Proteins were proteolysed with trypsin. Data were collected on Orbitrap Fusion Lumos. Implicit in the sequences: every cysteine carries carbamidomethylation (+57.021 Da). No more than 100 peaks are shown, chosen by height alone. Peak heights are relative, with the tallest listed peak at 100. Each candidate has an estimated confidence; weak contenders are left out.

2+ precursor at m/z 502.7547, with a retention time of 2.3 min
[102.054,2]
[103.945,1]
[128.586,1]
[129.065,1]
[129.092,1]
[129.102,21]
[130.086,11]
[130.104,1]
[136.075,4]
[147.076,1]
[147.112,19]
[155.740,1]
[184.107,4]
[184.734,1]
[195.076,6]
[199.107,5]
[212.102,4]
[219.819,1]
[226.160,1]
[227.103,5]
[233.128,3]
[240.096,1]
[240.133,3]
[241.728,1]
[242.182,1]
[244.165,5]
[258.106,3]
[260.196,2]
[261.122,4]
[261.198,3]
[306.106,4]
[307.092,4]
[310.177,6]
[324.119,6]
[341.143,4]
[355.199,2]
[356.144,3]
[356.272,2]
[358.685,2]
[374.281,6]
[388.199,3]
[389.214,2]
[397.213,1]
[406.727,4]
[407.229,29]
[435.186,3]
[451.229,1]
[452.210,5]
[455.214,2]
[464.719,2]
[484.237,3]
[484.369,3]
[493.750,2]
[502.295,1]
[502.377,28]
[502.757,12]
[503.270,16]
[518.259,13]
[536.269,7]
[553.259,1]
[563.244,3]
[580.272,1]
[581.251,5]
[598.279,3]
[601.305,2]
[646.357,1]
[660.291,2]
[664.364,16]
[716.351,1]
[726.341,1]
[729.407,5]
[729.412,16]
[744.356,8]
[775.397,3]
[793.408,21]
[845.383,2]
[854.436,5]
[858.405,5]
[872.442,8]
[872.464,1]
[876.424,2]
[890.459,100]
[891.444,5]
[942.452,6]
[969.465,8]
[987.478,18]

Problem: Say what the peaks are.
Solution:
ion	m/z
y1 +K	147.112
y2 +Y	310.177
y3 +P	407.229
y4 +E	536.269
y5 +K	664.364
y6 +E	793.408
y6^2	397.213
y7 +P	890.459
b2 +NP	212.102
b3 +E	341.143
b5 +KE	598.279
b7 +PY	858.405
y1-H2O	129.102
y1-NH3	130.086
y4-H2O	518.259
y5-H2O	646.357
y6-H2O	775.397
y6-H2O^2	388.199
y7-H2O	872.442
b2-NH3	195.076
b3-NH3	324.119
b4-H2O	451.229
b4-NH3	452.210
b5-H2O	580.272
b5-NH3	581.251
a2	184.107
precursor-H2O^2	493.750
precursor^2	502.757
internal PE-CO	199.107
internal PE	227.103
internal PY-CO	233.128
internal PY	261.122
internal PEK	355.199
internal PEKE	484.237
internal PEKEPY	744.356
E immonium	102.054
Y immonium	136.075
y1-H2O+i	130.104

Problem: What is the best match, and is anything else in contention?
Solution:
#1 NPEKEPYK | almost certain, 99%

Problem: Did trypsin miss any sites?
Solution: 1, on the C-terminal side of K4.

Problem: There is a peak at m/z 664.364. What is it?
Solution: Peak at m/z 664.364, assigned y5: the last 5 residues (KEPYK), charge 1+.

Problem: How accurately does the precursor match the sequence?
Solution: The mass error is -2.6 ppm, as the calculated m/z is 502.7560.

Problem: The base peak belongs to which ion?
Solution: Peak m/z 890.459 -> y7: the last 7 residues (PEKEPYK), charge 1+.